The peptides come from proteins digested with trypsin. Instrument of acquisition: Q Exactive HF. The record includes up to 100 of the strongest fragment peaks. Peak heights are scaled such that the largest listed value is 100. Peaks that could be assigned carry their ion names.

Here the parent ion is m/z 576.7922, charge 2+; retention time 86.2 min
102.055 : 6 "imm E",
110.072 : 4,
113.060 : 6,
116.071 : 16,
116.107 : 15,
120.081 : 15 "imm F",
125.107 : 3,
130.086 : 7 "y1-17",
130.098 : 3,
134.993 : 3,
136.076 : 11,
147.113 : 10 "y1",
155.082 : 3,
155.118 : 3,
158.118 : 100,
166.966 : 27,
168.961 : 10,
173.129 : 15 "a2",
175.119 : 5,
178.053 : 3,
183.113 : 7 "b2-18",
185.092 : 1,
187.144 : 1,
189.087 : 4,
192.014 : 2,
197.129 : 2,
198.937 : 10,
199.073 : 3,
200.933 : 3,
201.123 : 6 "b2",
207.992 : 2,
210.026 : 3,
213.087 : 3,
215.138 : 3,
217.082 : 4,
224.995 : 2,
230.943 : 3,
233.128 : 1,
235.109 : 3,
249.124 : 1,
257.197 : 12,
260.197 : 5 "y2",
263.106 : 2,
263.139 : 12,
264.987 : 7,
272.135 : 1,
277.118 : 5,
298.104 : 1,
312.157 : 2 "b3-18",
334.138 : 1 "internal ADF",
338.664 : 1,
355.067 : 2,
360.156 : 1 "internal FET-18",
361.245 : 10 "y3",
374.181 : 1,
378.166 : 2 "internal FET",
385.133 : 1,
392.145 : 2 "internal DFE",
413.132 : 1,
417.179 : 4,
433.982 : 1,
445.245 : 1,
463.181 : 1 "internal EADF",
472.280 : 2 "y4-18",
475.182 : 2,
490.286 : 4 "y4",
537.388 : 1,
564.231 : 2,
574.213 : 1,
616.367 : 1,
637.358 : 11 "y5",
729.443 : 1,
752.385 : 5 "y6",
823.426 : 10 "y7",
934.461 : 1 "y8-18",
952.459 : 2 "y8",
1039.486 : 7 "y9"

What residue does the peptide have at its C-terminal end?
It is lysine (K).

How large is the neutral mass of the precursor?
1151.570 Da = 2 × (m/z − 1.00728).

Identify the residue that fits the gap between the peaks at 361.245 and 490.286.
The step is 129.041; glutamate (E) has residue mass 129.043 and matches it.

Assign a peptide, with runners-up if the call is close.
1. LSEADFETLK 0.99

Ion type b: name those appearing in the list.
b2.